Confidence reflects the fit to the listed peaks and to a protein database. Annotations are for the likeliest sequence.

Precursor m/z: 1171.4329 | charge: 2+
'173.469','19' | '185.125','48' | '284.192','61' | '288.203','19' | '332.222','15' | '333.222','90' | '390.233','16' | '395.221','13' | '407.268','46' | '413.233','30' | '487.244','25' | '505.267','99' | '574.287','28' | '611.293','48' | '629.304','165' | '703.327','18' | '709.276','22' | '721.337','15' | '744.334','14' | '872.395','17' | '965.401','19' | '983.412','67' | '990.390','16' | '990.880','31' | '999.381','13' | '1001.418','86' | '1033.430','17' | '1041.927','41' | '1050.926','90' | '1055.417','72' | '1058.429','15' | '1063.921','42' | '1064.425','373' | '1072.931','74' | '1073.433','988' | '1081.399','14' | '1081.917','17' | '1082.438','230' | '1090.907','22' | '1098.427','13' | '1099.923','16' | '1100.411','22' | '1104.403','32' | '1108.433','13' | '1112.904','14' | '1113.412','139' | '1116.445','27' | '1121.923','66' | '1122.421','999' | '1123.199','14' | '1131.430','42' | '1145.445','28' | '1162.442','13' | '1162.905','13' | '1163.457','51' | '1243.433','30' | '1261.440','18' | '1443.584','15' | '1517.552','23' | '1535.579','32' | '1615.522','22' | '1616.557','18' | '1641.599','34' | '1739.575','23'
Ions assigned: 1122.421 [precursor-H3PO4++]; 629.304 [y5]; 505.267 [b4]; 333.222 [b2]; 1001.418 [y8]; 983.412 [y8-H2O]; 284.192 [y2]; 611.293 [y5-H2O]; 185.125 [y1]; 413.233 [y3]; 1243.433 [b10-H3PO4]; 574.287 [b5-H3PO4]; 1116.445 [y9]; 1739.575 [y14-H3PO4]; 703.327 [b6-H3PO4]; 872.395 [y7]; 744.334 [y6]; 1098.427 [y9-H2O]; 395.221 [y3-H2O]; 1162.905 [precursor-NH3++]
Proposed peptides:
1. R[Label:13C(6)15N(4)]R[Label:13C(6)15N(4)]GDS[Phospho]ES[Phospho]EEDEQDSEEVR[Label:13C(6)15N(4)] [90%]
2. R[Label:13C(6)15N(4)]R[Label:13C(6)15N(4)]GDS[Phospho]ESEEDEQDS[Phospho]EEVR[Label:13C(6)15N(4)] [5%]
These differ only in where the modification sits.
Modifications: a heavy SILAC label on R1, a heavy SILAC label on R2, phosphorylation on S5, phosphorylation on S7 and a heavy SILAC label on R18
Precursor error: -0.4 ppm
Share of listed intensity explained: 40%
Cleavages seen: 10 of 17
Protein match: Splicing factor C9orf78 (C9orf78, Q9NZ63)
Neutral mass: 2340.851 Da
Residues whose order the peaks leave open: G3-D4, S5-E9, S14-E15

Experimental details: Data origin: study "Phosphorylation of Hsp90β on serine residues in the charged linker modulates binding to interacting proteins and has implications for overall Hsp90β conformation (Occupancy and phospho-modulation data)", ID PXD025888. Species sampled: Homo sapiens. The measurements were made on Orbitrap Fusion.